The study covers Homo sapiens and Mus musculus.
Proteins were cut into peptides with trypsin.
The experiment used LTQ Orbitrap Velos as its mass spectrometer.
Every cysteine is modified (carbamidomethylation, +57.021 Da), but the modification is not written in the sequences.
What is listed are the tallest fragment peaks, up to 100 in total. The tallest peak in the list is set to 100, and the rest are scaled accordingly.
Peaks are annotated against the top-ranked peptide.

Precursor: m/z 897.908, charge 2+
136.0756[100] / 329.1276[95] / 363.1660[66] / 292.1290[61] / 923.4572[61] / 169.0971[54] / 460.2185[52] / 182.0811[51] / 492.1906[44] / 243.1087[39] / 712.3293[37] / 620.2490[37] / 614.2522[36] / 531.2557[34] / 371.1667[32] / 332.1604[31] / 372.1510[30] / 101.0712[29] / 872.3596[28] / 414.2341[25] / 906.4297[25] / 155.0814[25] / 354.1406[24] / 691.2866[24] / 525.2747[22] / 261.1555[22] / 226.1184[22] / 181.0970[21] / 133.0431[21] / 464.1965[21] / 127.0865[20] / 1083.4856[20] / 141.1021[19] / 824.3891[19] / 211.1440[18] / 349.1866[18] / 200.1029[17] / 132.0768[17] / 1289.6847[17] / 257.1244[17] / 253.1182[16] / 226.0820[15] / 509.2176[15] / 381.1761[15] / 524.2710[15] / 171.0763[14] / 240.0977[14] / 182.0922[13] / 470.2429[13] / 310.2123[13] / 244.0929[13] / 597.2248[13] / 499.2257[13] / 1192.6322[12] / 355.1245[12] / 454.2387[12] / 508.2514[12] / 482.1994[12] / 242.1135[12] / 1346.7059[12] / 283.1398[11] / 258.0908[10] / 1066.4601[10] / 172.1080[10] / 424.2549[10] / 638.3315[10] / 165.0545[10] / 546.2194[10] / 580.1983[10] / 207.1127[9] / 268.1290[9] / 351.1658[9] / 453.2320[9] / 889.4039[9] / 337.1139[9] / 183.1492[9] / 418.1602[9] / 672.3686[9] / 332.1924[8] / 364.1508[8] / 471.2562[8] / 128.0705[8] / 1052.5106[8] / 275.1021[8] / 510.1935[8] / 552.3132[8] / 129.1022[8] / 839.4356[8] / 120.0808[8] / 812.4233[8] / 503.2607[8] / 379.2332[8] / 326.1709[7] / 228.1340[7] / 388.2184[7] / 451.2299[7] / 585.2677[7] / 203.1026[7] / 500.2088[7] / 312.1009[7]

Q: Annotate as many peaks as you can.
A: y1 at 182.0811, y2 at 253.1182, y3 at 381.1761, y6 at 712.3293, y7 at 872.3596, b2 at 243.1087, b3 at 371.1667, b4 at 499.2257, b5 at 614.2522, b7 at 824.3891, b8 at 923.4572, b9 at 1083.4856, y3-H2O at 363.1660, y3-NH3 at 364.1508, b2-NH3 at 226.0820, b3-NH3 at 354.1406, b4-NH3 at 482.1994, b5-NH3 at 597.2248, b8-NH3 at 906.4297, b9-NH3 at 1066.4601, internal PLV at 310.2123, internal DPL at 326.1709, internal CPA at 329.1276, internal PAY at 332.1604, internal QQD at 372.1510, internal PAYQ at 460.2185, internal PLVC at 470.2429, internal CPAY at 492.1906, internal QQQD at 500.2088, internal PAYQA at 531.2557, internal PLVCPA at 638.3315, imm Q at 101.0712, imm C(cam) at 133.0431, imm Y at 136.0756

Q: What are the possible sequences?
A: NQQQDPLVCPAYQAY (confidence 99%)

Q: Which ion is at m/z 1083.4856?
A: The m/z 1083.4856 peak is b9, meaning the first 9 residues (NQQQDPLVC), charge 1+.

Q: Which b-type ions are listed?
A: b2, b3, b4, b5, b7, b8 and b9.

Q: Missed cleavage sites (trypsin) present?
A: No.

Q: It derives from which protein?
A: Keratin, type I cuticular Ha1 (Krt31, Q61765, Mus musculus), residues 92 to 106; it is shared, with other genes numbering 3.